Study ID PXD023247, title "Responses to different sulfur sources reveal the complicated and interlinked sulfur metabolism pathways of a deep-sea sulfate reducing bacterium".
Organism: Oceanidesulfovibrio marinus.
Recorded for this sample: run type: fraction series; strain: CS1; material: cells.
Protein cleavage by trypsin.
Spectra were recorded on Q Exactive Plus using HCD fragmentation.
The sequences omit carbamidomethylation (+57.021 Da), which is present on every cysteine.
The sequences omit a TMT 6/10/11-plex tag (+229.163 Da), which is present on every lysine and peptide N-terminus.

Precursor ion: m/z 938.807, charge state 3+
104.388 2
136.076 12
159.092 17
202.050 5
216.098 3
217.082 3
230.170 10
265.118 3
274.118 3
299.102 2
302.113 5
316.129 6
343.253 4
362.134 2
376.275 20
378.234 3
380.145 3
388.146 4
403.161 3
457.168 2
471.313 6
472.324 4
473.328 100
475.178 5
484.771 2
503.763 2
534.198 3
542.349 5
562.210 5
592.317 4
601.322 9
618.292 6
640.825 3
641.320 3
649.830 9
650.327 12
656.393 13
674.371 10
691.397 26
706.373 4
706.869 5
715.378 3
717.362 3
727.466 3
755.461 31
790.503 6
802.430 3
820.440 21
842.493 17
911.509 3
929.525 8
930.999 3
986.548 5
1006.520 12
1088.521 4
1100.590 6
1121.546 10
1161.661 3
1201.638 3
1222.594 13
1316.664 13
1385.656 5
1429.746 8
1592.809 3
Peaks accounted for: 376.275 -> y_1 +K | 473.328 -> y_2 +P | 691.397 -> y_3 +W[Dioxidation] | 820.440 -> y_4 +E | 1006.520 -> y_5 +W | 503.763 -> y_5^2+ | 1121.546 -> y_6 +D | 1222.594 -> y_7 +T | 1385.656 -> y_8 +Y | 343.253 -> b_1 +L | 471.313 -> b_2 +Q | 542.349 -> b_3 +A | 656.393 -> b_4 +N | 755.461 -> b_5 +V | 842.493 -> b_6 +S | 929.525 -> b_7 +S | 986.548 -> b_8 +G | 1100.590 -> b_9 +N | 1201.638 -> b_10 +T | 1316.664 -> b_11 +D | 1429.746 -> b_12 +L | 1592.809 -> b_13 +Y | 674.371 -> y_3-NH3 | 802.430 -> y_4-H2O | 911.509 -> b_7-H2O | 727.466 -> a_5 | 216.098 -> internal-NT | 217.082 -> internal-TD | 265.118 -> internal-YT | 274.118 -> internal-DW-CO | 302.113 -> internal-DW | 316.129 -> internal-WE | 362.134 -> internal-YTD-H2O | 380.145 -> internal-YTD | 388.146 -> internal-GNTD | 403.161 -> internal-TDW | 534.198 -> internal-WEW[Dioxidation] | 136.076 -> imm. Y | 159.092 -> imm. W | 230.170 -> cleaved tag
Sequence: LQANVSSGNTDLYTDWEW[Dioxidation]PK
Estimated confidence: very likely
Mods: dioxidation on W18; Theoretical neutral mass: 2813.3914 Da; Intensity explained: 80%; Source protein: Periplasmic [NiFe] hydrogenase large subunit (DQK91_07035, A0A6P1ZIP9); Location: 435-454; Order not shown by the fragments: none